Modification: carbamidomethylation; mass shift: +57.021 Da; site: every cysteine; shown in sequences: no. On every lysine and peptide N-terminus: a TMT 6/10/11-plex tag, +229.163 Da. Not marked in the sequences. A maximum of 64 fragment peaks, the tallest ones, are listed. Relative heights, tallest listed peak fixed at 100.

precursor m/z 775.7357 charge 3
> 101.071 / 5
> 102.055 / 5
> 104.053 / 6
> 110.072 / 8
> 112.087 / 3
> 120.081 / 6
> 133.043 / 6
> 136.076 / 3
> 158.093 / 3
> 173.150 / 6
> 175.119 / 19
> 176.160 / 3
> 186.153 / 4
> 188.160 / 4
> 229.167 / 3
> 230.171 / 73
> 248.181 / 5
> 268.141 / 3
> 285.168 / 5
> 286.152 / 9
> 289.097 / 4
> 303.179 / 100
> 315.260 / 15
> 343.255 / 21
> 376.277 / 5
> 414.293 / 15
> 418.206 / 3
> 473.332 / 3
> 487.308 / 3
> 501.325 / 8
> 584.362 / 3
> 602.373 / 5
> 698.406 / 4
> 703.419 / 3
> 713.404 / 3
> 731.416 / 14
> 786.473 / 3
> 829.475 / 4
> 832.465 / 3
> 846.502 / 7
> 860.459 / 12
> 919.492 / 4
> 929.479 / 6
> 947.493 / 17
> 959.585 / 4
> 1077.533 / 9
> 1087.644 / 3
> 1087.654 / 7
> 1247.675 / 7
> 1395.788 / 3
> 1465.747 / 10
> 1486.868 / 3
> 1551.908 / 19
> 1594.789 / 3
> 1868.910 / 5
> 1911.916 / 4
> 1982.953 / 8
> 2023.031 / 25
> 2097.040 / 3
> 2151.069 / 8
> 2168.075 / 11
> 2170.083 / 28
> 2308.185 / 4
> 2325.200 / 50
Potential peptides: {"LASTEESMCQLAKDQR": "99%"}
Calculated monoisotopic mass: 2324.1870 Da
Precursor error: -0.7 ppm
Explained intensity: 76%
Bonds covered: 14 of 15
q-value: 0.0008
Protein: Huntingtin-interacting protein 1 (HIP1, O00291)
Position in protein: 605-620
Observed mass: 2324.185 Da
Annotation:
  175.12 y1+
  303.18 y2+
  418.21 y3+
  846.50 y5+
  959.59 y6+
  1087.64 y7+
  1247.68 y8+
  1465.75 y10+
  1594.79 y11+
  1911.92 y14+
  1982.95 y15+
  343.26 b1+
  414.29 b2+
  501.33 b3+
  602.37 b4+
  731.42 b5+
  860.46 b6+
  947.49 b7+
  2023.03 b14+
  158.09 y1-NH3+
  285.17 y2-H2O+
  286.15 y2-NH3+
  829.48 y5-NH3+
  584.36 b4-H2O+
  713.40 b5-H2O+
  929.48 b7-H2O+
  315.26 a1+
  473.33 a3+
  703.42 a5+
  832.47 a6+
  919.49 a7+
  2325.20 prec+
  289.10 internal-CQ
  101.07 immonium Q
  102.06 immonium E
  104.05 immonium M
  112.09 immonium R-NH3
  133.04 immonium C(cam)
  230.17 cleaved tag

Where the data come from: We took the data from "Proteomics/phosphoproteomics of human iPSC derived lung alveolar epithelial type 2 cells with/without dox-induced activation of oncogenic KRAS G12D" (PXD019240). Taxonomy: Homo sapiens. Sample conditions: strain: iPSC line with NKX2-1 GFP and SFTPC tdTomato reporters; material: iPSC-derived alveolar epithelial type 2 cells; genotype: doxycycline-inducible KRAS G12D in AAVS1; extract: whole proteome; tmt mix: doxycycline vs vehicle. The peptides come from proteins digested with trypsin. The instrument used was Q Exactive HF-X. Where isotope peaks gave a fragment's charge, it was converted to its singly charged m/z.